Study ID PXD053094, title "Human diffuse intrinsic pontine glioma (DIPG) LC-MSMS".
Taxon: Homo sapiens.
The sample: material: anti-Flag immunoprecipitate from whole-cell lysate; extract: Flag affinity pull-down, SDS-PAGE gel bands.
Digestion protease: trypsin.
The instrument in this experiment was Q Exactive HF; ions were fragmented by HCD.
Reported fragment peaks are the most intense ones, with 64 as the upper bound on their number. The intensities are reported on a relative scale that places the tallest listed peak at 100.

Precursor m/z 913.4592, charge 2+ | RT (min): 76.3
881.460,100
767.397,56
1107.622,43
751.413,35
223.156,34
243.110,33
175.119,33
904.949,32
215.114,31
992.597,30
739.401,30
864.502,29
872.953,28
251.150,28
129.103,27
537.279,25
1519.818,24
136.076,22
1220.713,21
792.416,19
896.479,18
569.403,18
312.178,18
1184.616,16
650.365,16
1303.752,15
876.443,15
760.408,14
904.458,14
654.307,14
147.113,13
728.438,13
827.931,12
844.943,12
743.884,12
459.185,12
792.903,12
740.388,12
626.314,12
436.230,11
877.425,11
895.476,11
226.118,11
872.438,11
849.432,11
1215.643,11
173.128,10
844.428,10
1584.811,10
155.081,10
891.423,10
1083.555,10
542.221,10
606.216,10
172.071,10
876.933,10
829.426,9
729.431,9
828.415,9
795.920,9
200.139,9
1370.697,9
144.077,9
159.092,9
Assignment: (cam)-NASEM(ox)IDKLTLTFNR - 0.90
Modified residues: carbamidomethylation on the N-terminus and oxidation on M5; Elemental formula: C77H128N22O27S; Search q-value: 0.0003; Neutral mass: 1824.904 Da
Assigned peaks:
y1	175.119
y3	436.230
y4	537.279
y5	650.365
y6	751.413
y7	864.502
y8	992.597
y9	1107.622
y10	1220.713
y13 2+	792.416
y14 2+	827.931
b1	172.071
b2	243.110
b4	459.185
b5	606.216
y12-NH3 2+	740.388
y13-CH4SO	1519.818
y13-CH4SO 2+	760.408
b5-CH4SO	542.221
a1	144.077
a2	215.114
precursor-CH4SO 2+	881.460
precursor-H2O 2+	904.458
precursor-NH3 2+	904.949